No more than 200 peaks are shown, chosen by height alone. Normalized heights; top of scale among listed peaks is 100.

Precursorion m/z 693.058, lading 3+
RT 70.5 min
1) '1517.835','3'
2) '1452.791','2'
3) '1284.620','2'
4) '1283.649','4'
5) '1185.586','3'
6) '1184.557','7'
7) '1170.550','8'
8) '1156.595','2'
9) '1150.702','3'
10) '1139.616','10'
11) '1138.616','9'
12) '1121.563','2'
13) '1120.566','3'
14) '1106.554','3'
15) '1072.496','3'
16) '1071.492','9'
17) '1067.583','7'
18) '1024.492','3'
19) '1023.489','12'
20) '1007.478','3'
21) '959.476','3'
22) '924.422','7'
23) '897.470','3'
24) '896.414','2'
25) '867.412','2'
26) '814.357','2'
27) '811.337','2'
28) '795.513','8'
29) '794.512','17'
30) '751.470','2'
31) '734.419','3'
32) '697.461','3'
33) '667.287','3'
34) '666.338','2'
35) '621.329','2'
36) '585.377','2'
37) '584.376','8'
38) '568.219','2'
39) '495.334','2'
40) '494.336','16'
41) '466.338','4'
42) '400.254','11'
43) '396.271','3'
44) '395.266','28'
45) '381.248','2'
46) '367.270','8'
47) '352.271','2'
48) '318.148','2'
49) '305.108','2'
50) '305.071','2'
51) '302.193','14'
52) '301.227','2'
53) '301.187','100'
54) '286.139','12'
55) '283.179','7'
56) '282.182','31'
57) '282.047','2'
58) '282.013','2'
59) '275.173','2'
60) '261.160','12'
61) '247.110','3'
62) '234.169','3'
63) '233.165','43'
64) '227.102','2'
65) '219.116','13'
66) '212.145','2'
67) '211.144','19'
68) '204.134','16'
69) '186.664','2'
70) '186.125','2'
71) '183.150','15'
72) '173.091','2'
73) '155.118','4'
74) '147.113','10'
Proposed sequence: IFGPEM[+15.9949]HVSGIVPLALVPGK [0.99]
Chemical formula: C97H157N23O25S; Backbone bonds with an ion: 9 of 19; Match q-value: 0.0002; From protein: ATP citrate synthase (acl2, A0A8S8ZNP2); Protein's organism: Sordaria macrospora; Neutral mass: 2076.152 Da
Matched peaks: y(1) +K 147.113; y(2) +G 204.134; y(3) +P 301.187; y(4) +V 400.254; y(6) +AL 584.376; y(7) +L 697.461; y(8) +P 794.512; b(2) +IF 261.160; b(10) 1071.492; b(12) +IV 1283.649; y(2)-H2O 186.125; a(2) 233.165; internal PL-CO 183.150; internal PL 211.144; internal PE 227.102; internal PLA 282.182; internal VPLA 381.248; internal PLAL 395.266; internal PLALV 494.336; a(2) iso1 234.169; y(3) iso1 302.193; internal PLAL iso1 396.271; y(6) iso1 585.377; y(8) iso1 795.513; b(10) iso1 1072.496

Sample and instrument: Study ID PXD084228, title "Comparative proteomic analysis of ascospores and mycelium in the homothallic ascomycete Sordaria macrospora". Organism of origin: Sordaria macrospora. Experimental condition: genotype: wild type; medium: SWG medium. Protease: trypsin. Acquired on Q Exactive HF with HCD.